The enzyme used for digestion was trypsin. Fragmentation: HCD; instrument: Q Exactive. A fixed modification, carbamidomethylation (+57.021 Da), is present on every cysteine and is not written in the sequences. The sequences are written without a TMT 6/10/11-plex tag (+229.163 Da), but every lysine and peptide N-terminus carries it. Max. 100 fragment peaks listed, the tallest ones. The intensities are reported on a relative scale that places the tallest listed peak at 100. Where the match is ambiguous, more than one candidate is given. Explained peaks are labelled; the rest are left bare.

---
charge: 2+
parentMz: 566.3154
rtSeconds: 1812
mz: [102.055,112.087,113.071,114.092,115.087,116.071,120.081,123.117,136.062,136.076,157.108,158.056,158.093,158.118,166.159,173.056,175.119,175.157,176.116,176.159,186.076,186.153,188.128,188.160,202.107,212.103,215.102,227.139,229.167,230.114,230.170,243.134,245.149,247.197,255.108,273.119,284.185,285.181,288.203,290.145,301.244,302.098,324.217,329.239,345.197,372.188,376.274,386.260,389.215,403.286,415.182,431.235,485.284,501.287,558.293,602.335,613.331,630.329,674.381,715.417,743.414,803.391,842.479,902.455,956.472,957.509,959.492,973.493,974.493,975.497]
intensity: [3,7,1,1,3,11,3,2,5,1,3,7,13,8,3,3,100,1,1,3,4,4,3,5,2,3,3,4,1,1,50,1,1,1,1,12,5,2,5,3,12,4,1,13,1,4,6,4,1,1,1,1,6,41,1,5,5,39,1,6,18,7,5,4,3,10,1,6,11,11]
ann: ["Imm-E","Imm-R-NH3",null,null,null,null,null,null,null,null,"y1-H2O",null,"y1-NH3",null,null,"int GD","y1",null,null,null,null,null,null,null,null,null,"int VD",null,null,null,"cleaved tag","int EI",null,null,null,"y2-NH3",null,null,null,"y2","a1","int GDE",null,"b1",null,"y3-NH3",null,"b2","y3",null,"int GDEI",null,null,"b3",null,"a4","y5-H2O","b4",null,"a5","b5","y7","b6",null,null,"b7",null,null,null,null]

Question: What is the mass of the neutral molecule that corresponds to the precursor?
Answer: 1130.616 Da, from (m/z − 1.00728) × 2.

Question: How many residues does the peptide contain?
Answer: Its length is 8 residues.

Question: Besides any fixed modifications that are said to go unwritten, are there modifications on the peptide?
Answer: No modification to report.

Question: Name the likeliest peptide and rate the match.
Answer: VGDEIVDR (prob. 99%)

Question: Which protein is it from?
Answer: Phospholipase D2 (Pld2, P97813), residues 657 to 664.

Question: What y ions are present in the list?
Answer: y1, y2, y3 and y7.

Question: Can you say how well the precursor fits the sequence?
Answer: From the calculated m/z, 566.3140, an error of +2.5 ppm follows.